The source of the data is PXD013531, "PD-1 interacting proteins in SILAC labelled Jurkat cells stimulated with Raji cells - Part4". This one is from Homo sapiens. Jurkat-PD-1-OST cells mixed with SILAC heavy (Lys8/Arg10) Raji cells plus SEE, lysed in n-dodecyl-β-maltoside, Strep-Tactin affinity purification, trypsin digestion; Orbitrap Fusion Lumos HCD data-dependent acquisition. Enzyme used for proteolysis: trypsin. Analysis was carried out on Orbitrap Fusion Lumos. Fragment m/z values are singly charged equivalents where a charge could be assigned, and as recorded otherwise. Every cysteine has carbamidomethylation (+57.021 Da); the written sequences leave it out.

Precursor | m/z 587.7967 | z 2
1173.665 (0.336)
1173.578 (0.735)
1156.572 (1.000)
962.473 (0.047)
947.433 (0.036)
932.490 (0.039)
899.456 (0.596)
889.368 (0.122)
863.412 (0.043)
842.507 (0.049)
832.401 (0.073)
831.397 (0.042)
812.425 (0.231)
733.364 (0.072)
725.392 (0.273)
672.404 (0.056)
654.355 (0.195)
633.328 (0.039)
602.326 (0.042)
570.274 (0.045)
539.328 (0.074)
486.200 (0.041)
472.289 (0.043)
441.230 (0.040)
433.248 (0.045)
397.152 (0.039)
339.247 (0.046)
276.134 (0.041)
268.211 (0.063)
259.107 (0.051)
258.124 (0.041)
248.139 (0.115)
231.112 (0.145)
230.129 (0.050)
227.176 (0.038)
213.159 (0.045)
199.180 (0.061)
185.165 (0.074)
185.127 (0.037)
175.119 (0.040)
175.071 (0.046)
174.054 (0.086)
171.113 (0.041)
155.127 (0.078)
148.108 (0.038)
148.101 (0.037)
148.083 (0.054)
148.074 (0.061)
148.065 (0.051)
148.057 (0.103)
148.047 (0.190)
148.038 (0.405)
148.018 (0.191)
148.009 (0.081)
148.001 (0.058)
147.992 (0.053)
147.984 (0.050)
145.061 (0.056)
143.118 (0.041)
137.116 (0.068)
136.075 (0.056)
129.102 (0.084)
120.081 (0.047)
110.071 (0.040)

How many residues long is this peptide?
It has 11 residues.

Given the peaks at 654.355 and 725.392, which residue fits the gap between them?
A residue mass of 71.037, that of alanine (A), matches the observed gap of 71.037.

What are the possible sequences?
QFSSADEAALK[Label:13C(6)15N(2)] (confidence 99%)

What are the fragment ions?
120.081	imm F
137.116	y1-H2O
155.127	y1
248.139	a2
258.124	b2-H2O
259.107	b2-NH3
268.211	y2
276.134	b2
339.247	y3
441.230	y9-H2O²⁺
539.328	y5
654.355	y6
725.392	y7
812.425	y8
889.368	b9-H2O
899.456	y9